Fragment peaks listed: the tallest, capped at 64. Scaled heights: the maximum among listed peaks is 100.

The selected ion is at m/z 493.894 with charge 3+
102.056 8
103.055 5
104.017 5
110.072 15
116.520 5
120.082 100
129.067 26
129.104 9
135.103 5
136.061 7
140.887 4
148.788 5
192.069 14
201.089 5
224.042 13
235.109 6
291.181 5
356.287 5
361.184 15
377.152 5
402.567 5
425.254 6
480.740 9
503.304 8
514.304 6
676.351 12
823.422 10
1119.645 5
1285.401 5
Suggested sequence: FDEQHFAMIGER (90%)
Modified residues: none | Molecular formula: C65H94N18O20S | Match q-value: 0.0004 | Organism: Bacillus subtilis
Interpreted peaks: {"102.056": "imm(E)", "110.072": "imm(H)", "120.082": "imm(F)", "235.109": "a2", "361.184": "y3", "480.740": "y8^2", "676.351": "y6", "823.422": "y7"}

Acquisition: The sample under study is from Bacillus subtilis subsp. subtilis str. 168. The sample: strain: 168. Enzyme used for proteolysis: trypsin. Analysis was carried out on Q Exactive.